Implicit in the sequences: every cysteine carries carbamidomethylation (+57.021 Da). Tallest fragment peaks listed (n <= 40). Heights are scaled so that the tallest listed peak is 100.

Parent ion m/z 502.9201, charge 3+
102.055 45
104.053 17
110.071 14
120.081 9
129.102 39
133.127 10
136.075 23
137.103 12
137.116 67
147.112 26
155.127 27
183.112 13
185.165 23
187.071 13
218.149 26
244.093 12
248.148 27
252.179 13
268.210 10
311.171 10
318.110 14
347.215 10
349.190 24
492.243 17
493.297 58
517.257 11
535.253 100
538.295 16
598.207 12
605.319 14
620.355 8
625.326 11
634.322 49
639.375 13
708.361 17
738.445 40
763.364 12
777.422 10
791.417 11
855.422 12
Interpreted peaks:
147.112	y1
218.149	y2
349.190	y3
535.253	y5
634.322	y6
763.364	y7
244.093	b2
129.102	y1-H2O
538.295	b5-H2O
625.326	b6-H2O
855.422	b8-H2O
102.055	a1
318.110	int GEM
104.053	imm. M
Assignment: ENIKASTEVGEMAK - firm, 99%
Modified residues: none; Theoretical neutral mass: 1505.7396 Da; Bond coverage: 7 of 13

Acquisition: Origin (species): Homo sapiens. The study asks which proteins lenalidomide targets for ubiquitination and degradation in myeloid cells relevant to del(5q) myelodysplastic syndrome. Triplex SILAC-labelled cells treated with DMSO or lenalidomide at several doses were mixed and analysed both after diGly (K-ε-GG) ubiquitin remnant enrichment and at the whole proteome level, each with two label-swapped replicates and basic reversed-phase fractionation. Conditions of this sample: extract: whole proteome; method: triplex SILAC (light/medium/heavy), basic reversed-phase fractionation, Q Exactive; silac mix: light lenalidomide 1 uM, medium lenalidomide 10 uM, heavy DMSO; fraction: 11. The proteins had been digested by trypsin. Peptides were fragmented with HCD.